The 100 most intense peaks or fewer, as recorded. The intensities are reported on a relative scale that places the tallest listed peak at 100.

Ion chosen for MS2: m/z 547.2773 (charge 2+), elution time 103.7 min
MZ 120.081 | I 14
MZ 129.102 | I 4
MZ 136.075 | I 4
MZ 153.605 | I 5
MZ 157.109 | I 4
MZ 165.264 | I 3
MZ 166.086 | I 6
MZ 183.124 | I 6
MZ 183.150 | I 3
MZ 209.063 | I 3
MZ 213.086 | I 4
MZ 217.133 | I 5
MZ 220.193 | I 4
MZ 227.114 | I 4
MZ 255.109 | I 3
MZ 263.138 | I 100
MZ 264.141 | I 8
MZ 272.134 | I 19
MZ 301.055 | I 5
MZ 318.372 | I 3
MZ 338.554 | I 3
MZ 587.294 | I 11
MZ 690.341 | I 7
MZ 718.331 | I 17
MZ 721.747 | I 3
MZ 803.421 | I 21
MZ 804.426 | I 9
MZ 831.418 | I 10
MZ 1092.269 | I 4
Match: RDPFAMLPF [near certain]
Modifications: none
Elemental formula: C52H76N12O12S
Matched intensity: 78%
Bonds covered: 5 of 8
Precursor neutral mass: 1092.540 Da
Specificity: one end was not made by the enzyme
Order taken from the database: R1-D2, P3-A5
Ions assigned: [(166.09, "y1"), (263.14, "y2"), (272.13, "b2"), (587.29, "b5"), (718.33, "b6"), (831.42, "b7"), (255.11, "b2-NH3"), (690.34, "a6"), (803.42, "a7"), (213.09, "DP internal"), (120.08, "imm(F)"), (264.14, "y2 isotope"), (804.43, "a7 isotope")]

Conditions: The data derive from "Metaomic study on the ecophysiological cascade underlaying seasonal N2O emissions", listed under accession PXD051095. Experimental condition: organism: wastewater treatment plant microbial community; extract: total protein, tryptic peptides. For digestion, trypsin was used. MS2 spectra: HCD, acquired on Q Exactive Plus.